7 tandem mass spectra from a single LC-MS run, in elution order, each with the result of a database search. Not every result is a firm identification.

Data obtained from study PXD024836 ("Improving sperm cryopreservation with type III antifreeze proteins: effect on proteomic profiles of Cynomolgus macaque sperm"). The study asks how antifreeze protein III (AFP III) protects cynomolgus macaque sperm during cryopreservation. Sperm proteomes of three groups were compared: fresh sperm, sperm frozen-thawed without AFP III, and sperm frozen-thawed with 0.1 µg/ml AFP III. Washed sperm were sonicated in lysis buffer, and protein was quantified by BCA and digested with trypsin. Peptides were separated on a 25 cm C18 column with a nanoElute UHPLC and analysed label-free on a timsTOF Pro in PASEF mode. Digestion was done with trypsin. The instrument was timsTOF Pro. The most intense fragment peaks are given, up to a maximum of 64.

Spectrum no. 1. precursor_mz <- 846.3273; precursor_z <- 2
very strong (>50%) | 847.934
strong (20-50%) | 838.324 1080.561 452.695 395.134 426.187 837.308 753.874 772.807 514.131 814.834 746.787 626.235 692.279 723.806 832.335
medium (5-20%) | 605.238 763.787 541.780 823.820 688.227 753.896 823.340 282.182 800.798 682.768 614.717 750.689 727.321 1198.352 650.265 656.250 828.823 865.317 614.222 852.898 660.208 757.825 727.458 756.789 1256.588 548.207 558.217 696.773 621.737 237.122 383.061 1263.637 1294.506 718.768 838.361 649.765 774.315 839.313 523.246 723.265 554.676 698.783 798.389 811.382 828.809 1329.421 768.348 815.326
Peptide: none found

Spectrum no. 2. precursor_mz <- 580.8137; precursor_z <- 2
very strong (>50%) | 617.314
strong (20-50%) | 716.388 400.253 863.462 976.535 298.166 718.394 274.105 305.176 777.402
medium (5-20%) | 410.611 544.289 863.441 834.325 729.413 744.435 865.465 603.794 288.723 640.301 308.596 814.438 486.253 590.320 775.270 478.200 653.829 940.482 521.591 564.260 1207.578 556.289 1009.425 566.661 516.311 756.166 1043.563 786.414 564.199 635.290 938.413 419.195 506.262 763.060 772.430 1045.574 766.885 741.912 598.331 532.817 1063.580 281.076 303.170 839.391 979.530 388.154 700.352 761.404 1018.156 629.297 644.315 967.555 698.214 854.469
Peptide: not identified

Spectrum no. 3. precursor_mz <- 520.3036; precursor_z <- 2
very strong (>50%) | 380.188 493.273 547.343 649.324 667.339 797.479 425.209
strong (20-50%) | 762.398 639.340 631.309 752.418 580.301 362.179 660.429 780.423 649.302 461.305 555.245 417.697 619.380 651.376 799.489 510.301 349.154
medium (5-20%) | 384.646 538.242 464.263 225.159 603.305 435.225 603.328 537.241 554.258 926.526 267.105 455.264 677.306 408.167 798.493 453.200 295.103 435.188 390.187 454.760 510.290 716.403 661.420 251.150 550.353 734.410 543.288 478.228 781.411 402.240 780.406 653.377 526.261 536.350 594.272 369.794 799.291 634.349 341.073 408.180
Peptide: IEHISSLIK (95%)
Monoisotopic mass: 1038.6073 Da
Peak identities: 362.179 b3-18, 380.188 b3, 425.209 int(HISS), 454.760 y8-18(2+), 455.264 y8-18(2+)+i, 493.273 b4, 547.343 y5, 580.301 b5, 639.340 a6, 649.324 b6-18, 660.429 y6, 667.339 b6, 762.398 b7-18, 780.423 b7, 797.479 y7, 926.526 y8

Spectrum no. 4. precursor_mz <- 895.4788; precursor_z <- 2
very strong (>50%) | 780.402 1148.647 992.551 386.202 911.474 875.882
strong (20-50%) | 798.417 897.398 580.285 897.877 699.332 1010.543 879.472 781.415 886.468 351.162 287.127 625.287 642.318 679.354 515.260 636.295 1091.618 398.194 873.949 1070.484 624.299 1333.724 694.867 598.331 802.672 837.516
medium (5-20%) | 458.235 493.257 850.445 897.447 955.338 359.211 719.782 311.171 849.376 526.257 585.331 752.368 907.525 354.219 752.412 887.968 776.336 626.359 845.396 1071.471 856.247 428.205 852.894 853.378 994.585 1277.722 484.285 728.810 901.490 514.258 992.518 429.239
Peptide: EAVREGRPPEPTPAKR (60%)
Peak identities: 624.299 b6-18, 625.287 b6-17, 642.318 b6, 780.402 b7-18, 781.415 y7-17, 798.417 b7, 886.468 precursor-18(2+), 992.518 b9, 992.551 y9, 1148.647 y10

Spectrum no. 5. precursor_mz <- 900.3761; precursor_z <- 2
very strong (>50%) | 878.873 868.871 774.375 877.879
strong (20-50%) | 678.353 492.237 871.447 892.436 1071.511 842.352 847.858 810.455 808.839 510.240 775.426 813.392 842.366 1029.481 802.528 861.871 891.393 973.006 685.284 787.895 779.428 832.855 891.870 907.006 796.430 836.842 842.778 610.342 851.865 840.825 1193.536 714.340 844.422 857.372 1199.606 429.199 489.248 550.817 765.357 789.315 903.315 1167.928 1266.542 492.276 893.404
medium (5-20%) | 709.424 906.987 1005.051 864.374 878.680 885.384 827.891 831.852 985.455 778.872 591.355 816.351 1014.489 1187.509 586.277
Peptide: unknown

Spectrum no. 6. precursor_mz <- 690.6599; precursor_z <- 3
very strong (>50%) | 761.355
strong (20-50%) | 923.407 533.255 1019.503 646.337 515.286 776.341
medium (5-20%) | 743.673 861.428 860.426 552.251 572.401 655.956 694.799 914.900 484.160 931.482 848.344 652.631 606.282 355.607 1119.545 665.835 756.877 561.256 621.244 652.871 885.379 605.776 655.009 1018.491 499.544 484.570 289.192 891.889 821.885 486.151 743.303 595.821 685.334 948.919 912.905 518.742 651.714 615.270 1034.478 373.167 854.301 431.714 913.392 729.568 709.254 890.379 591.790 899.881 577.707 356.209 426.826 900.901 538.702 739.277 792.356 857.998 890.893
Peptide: SLLC(+57.02)LLC(+57.02)SSSQEHRDHK (30%) or TEVVETTQVYTEEETRR (25%)
The fragments do not clearly separate these candidates.
Peak identities (first sequence): 518.742 y8(2+), 605.776 y10(2+), 606.282 y10(2+)+i, 860.426 b7, 861.428 b7+i, 1018.491 y8-18

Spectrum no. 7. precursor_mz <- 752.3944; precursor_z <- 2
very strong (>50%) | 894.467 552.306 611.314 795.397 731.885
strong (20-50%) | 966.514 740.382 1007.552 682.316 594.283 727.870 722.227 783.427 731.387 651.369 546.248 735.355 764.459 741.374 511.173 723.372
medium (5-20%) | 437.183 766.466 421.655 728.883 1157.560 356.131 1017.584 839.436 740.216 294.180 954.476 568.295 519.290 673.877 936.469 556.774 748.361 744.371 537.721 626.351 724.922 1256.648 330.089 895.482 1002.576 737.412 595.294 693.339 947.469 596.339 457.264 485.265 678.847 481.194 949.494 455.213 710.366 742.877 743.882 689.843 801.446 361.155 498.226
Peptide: not identified